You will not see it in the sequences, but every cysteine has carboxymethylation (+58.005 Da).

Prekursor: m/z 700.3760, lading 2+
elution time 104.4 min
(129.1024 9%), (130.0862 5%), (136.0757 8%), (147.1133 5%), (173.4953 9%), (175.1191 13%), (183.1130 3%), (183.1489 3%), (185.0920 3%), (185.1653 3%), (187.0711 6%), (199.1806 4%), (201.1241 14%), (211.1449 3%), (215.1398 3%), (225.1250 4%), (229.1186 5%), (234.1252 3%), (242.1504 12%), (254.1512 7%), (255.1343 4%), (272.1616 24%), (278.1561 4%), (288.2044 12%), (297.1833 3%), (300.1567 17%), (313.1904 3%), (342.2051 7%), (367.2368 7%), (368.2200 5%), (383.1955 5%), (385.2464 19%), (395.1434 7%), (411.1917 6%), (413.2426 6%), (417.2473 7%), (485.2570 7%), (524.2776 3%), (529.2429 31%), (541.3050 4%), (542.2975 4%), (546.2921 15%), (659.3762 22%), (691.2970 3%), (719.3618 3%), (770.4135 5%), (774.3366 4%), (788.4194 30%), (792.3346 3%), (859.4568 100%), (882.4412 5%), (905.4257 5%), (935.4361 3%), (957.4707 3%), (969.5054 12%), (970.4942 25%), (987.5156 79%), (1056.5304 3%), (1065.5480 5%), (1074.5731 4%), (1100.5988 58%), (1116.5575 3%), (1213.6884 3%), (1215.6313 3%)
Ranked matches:
  AN(+0.98)LLQAEIEELR, 98%
Elemental formula: C60H102N16O22 | Monoisotopic mass: 1398.7355 Da | Precursor error: +1.4 ppm | Stretches of unproven order: A1-N2
Ion assignments: 175.1191 -> y1, 288.2044 -> y2, 417.2473 -> y3, 546.2921 -> y4, 659.3762 -> y5, 788.4194 -> y6, 859.4568 -> y7, 987.5156 -> y8, 1100.5988 -> y9, 1213.6884 -> y10, 187.0711 -> b2, 300.1567 -> b3, 413.2426 -> b4, 541.3050 -> b5, 770.4135 -> y6-18, 969.5054 -> y8-18, 970.4942 -> y8-17, 485.2570 -> y8-18(2+), 524.2776 -> b5-17, 272.1616 -> a3, 385.2464 -> a4, 201.1241 -> N(+0.98)L-28 internal, 229.1186 -> N(+0.98)L internal, 242.1504 -> LQ internal, 313.1904 -> LQA internal, 342.2051 -> N(+0.98)LL internal

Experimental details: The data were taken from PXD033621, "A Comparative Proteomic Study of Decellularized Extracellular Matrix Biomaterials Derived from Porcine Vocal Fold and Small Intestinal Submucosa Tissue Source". This one is from Sus scrofa. Sample conditions: material: vocal fold; treatment: decellularized. The digesting enzyme was trypsin. MS instrument: Orbitrap Fusion.